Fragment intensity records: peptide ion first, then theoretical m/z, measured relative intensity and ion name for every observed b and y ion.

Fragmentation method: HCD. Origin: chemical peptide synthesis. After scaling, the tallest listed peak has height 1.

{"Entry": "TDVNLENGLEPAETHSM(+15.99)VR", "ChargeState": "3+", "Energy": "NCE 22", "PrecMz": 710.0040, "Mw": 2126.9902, "data": [
  {"mz": 217.082, "int": 0.26, "label": "b2"},
  {"mz": 316.150, "int": 0.18, "label": "b3"},
  {"mz": 430.193, "int": 0.15, "label": "b4"},
  {"mz": 522.251, "int": 0.32, "label": "y9++"},
  {"mz": 543.277, "int": 0.26, "label": "b5"},
  {"mz": 586.772, "int": 0.14, "label": "y10++"},
  {"mz": 643.314, "int": 0.14, "label": "y11++"},
  {"mz": 671.825, "int": 0.30, "label": "y12++"},
  {"mz": 672.320, "int": 0.29, "label": "b6"},
  {"mz": 728.846, "int": 0.68, "label": "y13++"},
  {"mz": 746.361, "int": 0.03, "label": "y6"},
  {"mz": 786.363, "int": 0.02, "label": "b7"},
  {"mz": 793.367, "int": 1.00, "label": "y14++"},
  {"mz": 849.909, "int": 0.42, "label": "y15++"},
  {"mz": 906.931, "int": 0.69, "label": "y16++"},
  {"mz": 956.465, "int": 0.16, "label": "y17++"},
  {"mz": 956.468, "int": 0.16, "label": "b9"},
  {"mz": 1043.494, "int": 0.18, "label": "y9"},
  {"mz": 1172.536, "int": 0.03, "label": "y10"}
]}

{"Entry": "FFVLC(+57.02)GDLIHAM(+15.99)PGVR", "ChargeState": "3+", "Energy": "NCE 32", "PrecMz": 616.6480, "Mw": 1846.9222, "data": [
  {"mz": 175.119, "int": 0.09, "label": "y1"},
  {"mz": 295.144, "int": 1.00, "label": "b2"},
  {"mz": 392.200, "int": 0.15, "label": "y7++"},
  {"mz": 394.213, "int": 0.24, "label": "b3"},
  {"mz": 428.262, "int": 0.25, "label": "y4"},
  {"mz": 448.742, "int": 0.05, "label": "y8++"},
  {"mz": 505.284, "int": 0.08, "label": "y9++"},
  {"mz": 507.297, "int": 0.02, "label": "b4"},
  {"mz": 562.798, "int": 0.03, "label": "y10++"},
  {"mz": 575.297, "int": 0.10, "label": "y5"},
  {"mz": 591.308, "int": 0.28, "label": "y11++"},
  {"mz": 646.334, "int": 0.27, "label": "y6"},
  {"mz": 671.324, "int": 0.76, "label": "y12++"},
  {"mz": 727.866, "int": 0.70, "label": "y13++"},
  {"mz": 777.400, "int": 0.43, "label": "y14++"},
  {"mz": 783.393, "int": 0.49, "label": "y7"},
  {"mz": 850.934, "int": 0.05, "label": "y15++"},
  {"mz": 896.477, "int": 0.14, "label": "y8"},
  {"mz": 1009.561, "int": 0.04, "label": "y9"},
  {"mz": 1124.588, "int": 0.02, "label": "y10"},
  {"mz": 1181.609, "int": 0.09, "label": "y11"},
  {"mz": 1341.640, "int": 0.04, "label": "y12"}
]}

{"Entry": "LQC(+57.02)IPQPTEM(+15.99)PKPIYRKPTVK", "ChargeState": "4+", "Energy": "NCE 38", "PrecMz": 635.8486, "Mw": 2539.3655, "data": [
  {"mz": 147.113, "int": 0.14, "label": "y1"},
  {"mz": 242.150, "int": 0.99, "label": "b2"},
  {"mz": 246.181, "int": 0.06, "label": "y2"},
  {"mz": 402.181, "int": 0.71, "label": "b3"},
  {"mz": 444.282, "int": 0.18, "label": "y4"},
  {"mz": 515.265, "int": 0.08, "label": "b4"},
  {"mz": 551.343, "int": 0.14, "label": "y9++"},
  {"mz": 572.377, "int": 0.03, "label": "y5"},
  {"mz": 601.006, "int": 0.13, "label": "y15+++"},
  {"mz": 663.916, "int": 0.16, "label": "y11++"},
  {"mz": 676.043, "int": 0.03, "label": "y17+++"},
  {"mz": 728.478, "int": 0.03, "label": "y6"},
  {"mz": 737.434, "int": 0.06, "label": "y12++"},
  {"mz": 740.376, "int": 0.03, "label": "b6"},
  {"mz": 801.955, "int": 0.07, "label": "y13++"},
  {"mz": 852.479, "int": 0.11, "label": "y14++"},
  {"mz": 891.541, "int": 0.08, "label": "y7"},
  {"mz": 901.006, "int": 1.00, "label": "y15++"},
  {"mz": 1004.625, "int": 0.03, "label": "y8"},
  {"mz": 1013.561, "int": 0.17, "label": "y17++"},
  {"mz": 1101.678, "int": 0.56, "label": "y9"},
  {"mz": 1326.826, "int": 0.24, "label": "y11"}
]}

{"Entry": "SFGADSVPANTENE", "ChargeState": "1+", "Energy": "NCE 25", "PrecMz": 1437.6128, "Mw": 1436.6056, "data": [
  {"mz": 235.108, "int": 0.01, "label": "b2"},
  {"mz": 262.103, "int": 0.01, "label": "y2"},
  {"mz": 292.129, "int": 0.01, "label": "b3"},
  {"mz": 363.166, "int": 0.01, "label": "b4"},
  {"mz": 478.193, "int": 0.02, "label": "b5"},
  {"mz": 492.194, "int": 0.01, "label": "y4"},
  {"mz": 565.225, "int": 0.01, "label": "b6"},
  {"mz": 606.237, "int": 0.02, "label": "y5"},
  {"mz": 664.294, "int": 0.03, "label": "b7"},
  {"mz": 677.274, "int": 0.01, "label": "y6"},
  {"mz": 761.346, "int": 0.01, "label": "b8"},
  {"mz": 774.326, "int": 1.00, "label": "y7"},
  {"mz": 832.384, "int": 0.01, "label": "b9"},
  {"mz": 873.395, "int": 0.03, "label": "y8"},
  {"mz": 946.427, "int": 0.01, "label": "b10"},
  {"mz": 960.427, "int": 0.01, "label": "y9"},
  {"mz": 1047.474, "int": 0.01, "label": "b11"},
  {"mz": 1075.454, "int": 0.01, "label": "y10"},
  {"mz": 1146.491, "int": 0.01, "label": "y11"},
  {"mz": 1176.517, "int": 0.01, "label": "b12"},
  {"mz": 1203.512, "int": 0.01, "label": "y12"},
  {"mz": 1290.560, "int": 0.01, "label": "b13"}
]}